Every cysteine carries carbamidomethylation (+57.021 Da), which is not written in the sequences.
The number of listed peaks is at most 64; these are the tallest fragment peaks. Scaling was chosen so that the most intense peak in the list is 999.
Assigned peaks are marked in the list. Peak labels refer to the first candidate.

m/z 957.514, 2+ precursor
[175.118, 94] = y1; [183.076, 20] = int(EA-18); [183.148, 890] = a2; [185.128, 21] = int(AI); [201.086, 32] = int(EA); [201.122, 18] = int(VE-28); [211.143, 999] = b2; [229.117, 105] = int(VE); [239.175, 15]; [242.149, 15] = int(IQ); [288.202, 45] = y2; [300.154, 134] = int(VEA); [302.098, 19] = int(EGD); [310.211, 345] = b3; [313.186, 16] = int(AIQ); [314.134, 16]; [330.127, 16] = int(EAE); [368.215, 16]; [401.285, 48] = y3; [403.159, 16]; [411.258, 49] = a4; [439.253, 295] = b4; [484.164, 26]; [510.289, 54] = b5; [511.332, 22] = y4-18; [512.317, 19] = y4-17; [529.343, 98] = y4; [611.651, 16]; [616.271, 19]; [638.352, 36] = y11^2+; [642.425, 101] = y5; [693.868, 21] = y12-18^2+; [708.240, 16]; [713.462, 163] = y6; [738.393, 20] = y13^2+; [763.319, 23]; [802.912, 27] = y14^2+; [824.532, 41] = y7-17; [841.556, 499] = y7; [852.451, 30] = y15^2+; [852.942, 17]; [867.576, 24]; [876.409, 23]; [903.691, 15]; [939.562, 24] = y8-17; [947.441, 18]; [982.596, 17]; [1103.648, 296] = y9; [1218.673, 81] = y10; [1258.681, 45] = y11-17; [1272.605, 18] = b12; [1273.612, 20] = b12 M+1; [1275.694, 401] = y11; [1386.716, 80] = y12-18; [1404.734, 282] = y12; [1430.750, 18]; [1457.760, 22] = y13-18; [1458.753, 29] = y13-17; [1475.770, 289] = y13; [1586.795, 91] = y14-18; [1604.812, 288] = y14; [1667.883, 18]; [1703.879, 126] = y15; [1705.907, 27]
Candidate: [+26.0157]-ALVEAEGDFDKAIQILR 85%
Calculated mass: 1913.0258 Da; Bond coverage: 14 of 16; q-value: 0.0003; Protein: Elongation factor Ts (tsf, A5FJI4); Location: 26-42

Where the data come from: Sample source (organism): Flavobacterium johnsoniae UW101. Experimental condition: strain: UW101; material: soluble fraction; extract: SDS-PAGE gel bands, trypsin digest. The sample was digested using trypsin. The instrument in this experiment was Orbitrap Fusion Lumos.